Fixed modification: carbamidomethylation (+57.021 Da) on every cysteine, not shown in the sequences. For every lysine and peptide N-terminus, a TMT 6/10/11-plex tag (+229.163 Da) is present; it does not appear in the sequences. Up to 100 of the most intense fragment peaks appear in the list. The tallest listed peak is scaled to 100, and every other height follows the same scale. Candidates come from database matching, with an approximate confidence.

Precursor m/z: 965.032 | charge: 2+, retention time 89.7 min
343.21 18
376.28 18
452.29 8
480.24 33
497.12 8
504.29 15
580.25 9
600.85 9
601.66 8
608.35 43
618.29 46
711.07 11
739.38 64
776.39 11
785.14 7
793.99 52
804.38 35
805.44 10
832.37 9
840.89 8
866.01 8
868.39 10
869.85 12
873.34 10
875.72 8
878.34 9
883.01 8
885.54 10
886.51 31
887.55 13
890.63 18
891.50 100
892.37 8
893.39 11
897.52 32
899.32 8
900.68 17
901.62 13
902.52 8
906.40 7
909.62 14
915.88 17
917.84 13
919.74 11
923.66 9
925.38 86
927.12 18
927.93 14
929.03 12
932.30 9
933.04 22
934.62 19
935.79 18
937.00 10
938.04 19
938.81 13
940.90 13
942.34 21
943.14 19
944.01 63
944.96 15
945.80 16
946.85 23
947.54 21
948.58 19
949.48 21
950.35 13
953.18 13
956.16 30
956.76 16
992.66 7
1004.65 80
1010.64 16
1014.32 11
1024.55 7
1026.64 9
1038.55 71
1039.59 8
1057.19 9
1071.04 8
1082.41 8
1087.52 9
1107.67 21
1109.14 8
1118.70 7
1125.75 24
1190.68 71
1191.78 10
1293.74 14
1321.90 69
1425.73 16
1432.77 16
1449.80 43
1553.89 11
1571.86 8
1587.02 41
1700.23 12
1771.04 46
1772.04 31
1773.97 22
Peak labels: 343.21 [b1], 376.28 [y1], 452.29 [a2], 480.24 [b2], 504.29 [y2], 580.25 [a3], 608.35 [b3], 618.29 [y3], 739.38 [b4], 785.14 [y10-H2O++], 793.99 [y10++], 804.38 [y4], 805.44 [y4 iso1], 891.50 [y5], 892.37 [y5 iso1], 925.38 [b5], 956.16 [parent-H2O++], 1004.65 [y6], 1038.55 [b6], 1039.59 [b6 iso1], 1107.67 [b7-H2O], 1125.75 [b7], 1190.68 [y7], 1191.78 [y7 iso1], 1293.74 [b8-H2O], 1321.90 [y8], 1425.73 [b9], 1432.77 [y9-NH3], 1449.80 [y9], 1553.89 [b10], 1587.02 [y10]
Likeliest peptide: LHQMWLSWNQK
Confidence: 99%
Modifications: only the fixed ones
Calculated mass: 1928.0497 Da
Protein match: Perilipin-3 (PLIN3, O60664)
Protein positions: 297-307
Organism: Homo sapiens
Neutral mass: 1928.049 Da

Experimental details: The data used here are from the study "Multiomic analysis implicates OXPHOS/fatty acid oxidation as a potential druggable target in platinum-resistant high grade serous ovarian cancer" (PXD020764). Derived from Homo sapiens. Sample details: material: cells; health: high grade serous ovarian cancer; extract: acetyl-lysine peptide enrichment (acetylome); multiplexed conditions: cell line pairs (platinum-sensitive and resistant), carboplatin 8 h, 24 h or vehicle, plus bridge channel. Protein digestion was performed with trypsin. Setup: Orbitrap Fusion, CID. Fragment masses are of low resolution, good to about 0.5 m/z.